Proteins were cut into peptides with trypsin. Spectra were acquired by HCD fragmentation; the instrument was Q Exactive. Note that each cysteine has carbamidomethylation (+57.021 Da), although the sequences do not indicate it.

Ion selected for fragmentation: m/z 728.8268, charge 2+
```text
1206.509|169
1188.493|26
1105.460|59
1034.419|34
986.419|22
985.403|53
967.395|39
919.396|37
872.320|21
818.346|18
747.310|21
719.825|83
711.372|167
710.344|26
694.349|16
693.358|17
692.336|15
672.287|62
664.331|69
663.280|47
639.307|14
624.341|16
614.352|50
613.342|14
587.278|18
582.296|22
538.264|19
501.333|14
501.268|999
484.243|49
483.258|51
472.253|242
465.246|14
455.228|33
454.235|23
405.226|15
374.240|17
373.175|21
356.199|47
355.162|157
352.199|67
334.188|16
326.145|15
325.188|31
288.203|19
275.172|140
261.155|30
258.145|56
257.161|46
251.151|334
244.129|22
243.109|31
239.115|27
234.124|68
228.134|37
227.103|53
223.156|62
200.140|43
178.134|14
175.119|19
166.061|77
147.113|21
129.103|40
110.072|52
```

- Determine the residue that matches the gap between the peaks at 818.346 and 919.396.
  The spacing of 101.050 matches threonine (T), whose residue mass is 101.048.

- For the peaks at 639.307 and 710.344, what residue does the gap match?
  Taking the difference yields 71.037, in agreement with alanine (A), residue mass 71.037.

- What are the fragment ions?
  147.113 is y1 | 261.155 is y2 | 472.253 is y4 | 587.278 is y5 | 747.310 is y6 | 818.346 is y7 | 919.396 is y8 | 1034.419 is y9 | 1105.460 is y10 | 1206.509 is y11 | 672.287 is y12^2 | 251.151 is b2 | 352.199 is b3 | 538.264 is b5 | 639.307 is b6 | 710.344 is b7 | 985.403 is b9 | 129.103 is y1-H2O | 244.129 is y2-NH3 | 455.228 is y4-NH3 | 1188.493 is y11-H2O | 663.280 is y12-H2O^2 | 334.188 is b3-H2O | 405.226 is b4-H2O | 692.336 is b7-H2O | 967.395 is b9-H2O | 223.156 is a2 | 719.825 is parent-H2O^2 | 326.145 is int PNN | 110.072 is H immonium

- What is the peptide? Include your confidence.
  LHTADTACDPNNK
Reliability: confident

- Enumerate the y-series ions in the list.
  y1, y2, y4, y5, y6, y7, y8, y9, y10, y11 and y12.

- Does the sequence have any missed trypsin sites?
  Count: 0.

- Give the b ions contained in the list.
  b2, b3, b5, b6, b7 and b9.